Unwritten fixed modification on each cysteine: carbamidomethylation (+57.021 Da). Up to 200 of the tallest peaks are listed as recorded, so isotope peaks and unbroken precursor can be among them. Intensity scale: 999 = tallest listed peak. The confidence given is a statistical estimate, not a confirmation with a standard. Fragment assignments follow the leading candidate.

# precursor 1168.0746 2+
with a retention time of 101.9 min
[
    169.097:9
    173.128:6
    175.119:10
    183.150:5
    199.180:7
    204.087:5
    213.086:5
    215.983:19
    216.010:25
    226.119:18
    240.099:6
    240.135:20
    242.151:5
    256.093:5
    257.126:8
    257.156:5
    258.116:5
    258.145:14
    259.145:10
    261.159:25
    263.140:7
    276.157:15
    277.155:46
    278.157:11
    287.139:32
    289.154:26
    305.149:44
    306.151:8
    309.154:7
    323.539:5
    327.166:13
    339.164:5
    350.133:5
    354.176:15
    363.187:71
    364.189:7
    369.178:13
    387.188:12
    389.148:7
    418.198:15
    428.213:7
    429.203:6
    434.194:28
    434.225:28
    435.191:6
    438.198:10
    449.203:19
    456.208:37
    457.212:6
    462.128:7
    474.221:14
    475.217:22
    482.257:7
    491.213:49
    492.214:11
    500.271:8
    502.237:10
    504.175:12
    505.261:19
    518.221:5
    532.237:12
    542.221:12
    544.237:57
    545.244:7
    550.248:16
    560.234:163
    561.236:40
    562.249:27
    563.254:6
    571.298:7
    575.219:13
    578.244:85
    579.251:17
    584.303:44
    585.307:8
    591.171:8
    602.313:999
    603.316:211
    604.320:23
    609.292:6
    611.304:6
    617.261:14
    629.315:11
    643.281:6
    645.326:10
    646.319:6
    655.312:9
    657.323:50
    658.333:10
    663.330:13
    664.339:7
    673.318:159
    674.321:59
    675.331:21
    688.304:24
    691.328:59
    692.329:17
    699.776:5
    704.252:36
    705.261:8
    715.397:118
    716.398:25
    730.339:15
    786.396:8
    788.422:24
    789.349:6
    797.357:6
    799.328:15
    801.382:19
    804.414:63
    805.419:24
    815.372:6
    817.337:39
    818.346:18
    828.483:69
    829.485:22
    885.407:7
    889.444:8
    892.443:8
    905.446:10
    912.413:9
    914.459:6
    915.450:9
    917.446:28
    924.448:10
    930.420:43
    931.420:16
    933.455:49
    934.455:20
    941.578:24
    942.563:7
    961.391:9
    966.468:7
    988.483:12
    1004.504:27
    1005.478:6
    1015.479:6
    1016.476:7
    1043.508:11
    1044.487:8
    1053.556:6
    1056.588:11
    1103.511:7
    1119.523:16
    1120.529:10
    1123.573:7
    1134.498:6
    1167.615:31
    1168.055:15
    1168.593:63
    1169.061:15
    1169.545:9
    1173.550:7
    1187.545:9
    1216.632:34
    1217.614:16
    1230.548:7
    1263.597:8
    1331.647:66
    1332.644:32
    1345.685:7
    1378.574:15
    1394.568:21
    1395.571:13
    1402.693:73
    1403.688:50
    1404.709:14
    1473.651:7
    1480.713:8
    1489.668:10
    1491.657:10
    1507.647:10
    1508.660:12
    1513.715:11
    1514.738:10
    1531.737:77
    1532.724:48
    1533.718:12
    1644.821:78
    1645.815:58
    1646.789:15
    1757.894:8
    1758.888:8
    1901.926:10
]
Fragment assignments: int(PA) (169.097) | int(PAA) (240.135) | y2-H2O (258.145) | y2 (276.157) | a2 (277.155) | a2 isotope (278.157) | b2-H2O (287.139) | b2 (305.149) | b2 isotope (306.151) | int(PAAS) (327.166) | int(YEG) (350.133) | y3 (363.187) | y3 isotope (364.189) | int(EGSI) (387.188) | int(CDI) (389.148) | b3 (434.194) | y4 (434.225) | int(PAASE) (456.208) | int(PAASE) isotope (457.212) | int(ADCD) (462.128) | b4 (491.213) | b4 isotope (492.214) | int(DCDI) (504.175) | y5 (505.261) | a5 (550.248) | b5-H2O (560.234) | b5-H2O isotope (561.236) | b5 (578.244) | b5 isotope (579.251) | y6-H2O (584.303) | y6-H2O isotope (585.307) | y6 (602.313) | y6 isotope (603.316) | y6 2nd isotope (604.320) | y12-H2O++ (657.323) | a6 (663.330) | a6 isotope (664.339) | b6-H2O (673.318) | b6-H2O isotope (674.321) | b6 (691.328) | b6 isotope (692.329) | y7 (715.397) | y7 isotope (716.398) | b7-H2O (786.396) | b7 (804.414) | b7 isotope (805.419) | y8 (828.483) | y8 isotope (829.485) | y17-NH3++ (914.459) | b8-H2O (915.450) | b8 (933.455) | b8 isotope (934.455) | y9 (941.578) | b9 (1004.504) | y10 (1056.588) | b10 (1119.523) | b10 isotope (1120.529) | y11 (1216.632) | y12 (1331.647) | y12 isotope (1332.644) | b12 (1394.568) | b12 isotope (1395.571) | y13 (1402.693) | y13 isotope (1403.688) | b13-H2O (1489.668) | b13 (1507.647) | b13 isotope (1508.660) | y14-H2O (1513.715) | y14 (1531.737) | y15 (1644.821) | y15 isotope (1645.815) | y16 (1757.894) | y16 isotope (1758.888) | b17 (1901.926)
Proposed peptide: [Acetyl]-VYEGSILEADCDILIPAASEK
P(correct): 0.85
Precursor error: +1.9 ppm; Share of listed intensity explained: 72%; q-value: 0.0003; Species: Mus musculus; Residues the ladder does not order: V1-Y2, E20-K21

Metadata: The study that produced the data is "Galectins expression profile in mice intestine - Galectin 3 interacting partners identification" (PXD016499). The specimen is from Mus musculus. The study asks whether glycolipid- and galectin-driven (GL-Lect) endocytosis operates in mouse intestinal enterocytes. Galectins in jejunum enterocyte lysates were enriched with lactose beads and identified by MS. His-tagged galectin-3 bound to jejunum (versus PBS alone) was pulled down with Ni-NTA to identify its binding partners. Experimental condition: strain: C57BL/6; material: jejunum enterocytes. The digest was prepared with trypsin. Ion dissociation was performed by HCD.